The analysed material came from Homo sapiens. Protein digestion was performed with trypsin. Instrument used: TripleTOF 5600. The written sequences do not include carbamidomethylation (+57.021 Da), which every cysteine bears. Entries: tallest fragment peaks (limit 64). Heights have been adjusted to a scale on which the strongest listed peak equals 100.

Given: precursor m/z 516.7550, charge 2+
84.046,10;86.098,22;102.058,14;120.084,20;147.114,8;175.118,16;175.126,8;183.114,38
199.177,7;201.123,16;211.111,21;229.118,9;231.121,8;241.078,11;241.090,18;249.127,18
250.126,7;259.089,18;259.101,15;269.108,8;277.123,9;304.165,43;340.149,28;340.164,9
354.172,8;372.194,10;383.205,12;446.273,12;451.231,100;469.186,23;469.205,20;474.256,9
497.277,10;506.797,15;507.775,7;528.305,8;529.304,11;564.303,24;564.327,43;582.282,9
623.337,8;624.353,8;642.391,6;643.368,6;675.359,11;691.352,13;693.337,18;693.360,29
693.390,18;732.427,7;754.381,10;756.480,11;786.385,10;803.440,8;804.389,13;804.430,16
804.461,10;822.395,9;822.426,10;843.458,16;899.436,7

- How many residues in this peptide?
  Length: 8 residues.

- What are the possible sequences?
  [Gln->pyro-Glu]-QVEELFER - 99%

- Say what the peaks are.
  84.046 -> a1, 86.098 -> immonium L/I, 175.118 -> y1, 183.114 -> a2, 201.123 -> internal VE-CO, 211.111 -> b2, 229.118 -> internal VE, 304.165 -> y2, 340.149 -> b3, 451.231 -> y3, 469.186 -> b4, 564.303 -> y4, 582.282 -> b5, 675.359 -> y5-H2O, 693.360 -> y5, 804.389 -> y6-H2O, 822.395 -> y6

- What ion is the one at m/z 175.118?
  m/z 175.118 is assigned as y1, that is, the last residue (R), charge 1+.

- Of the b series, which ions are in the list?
  b2, b3, b4 and b5.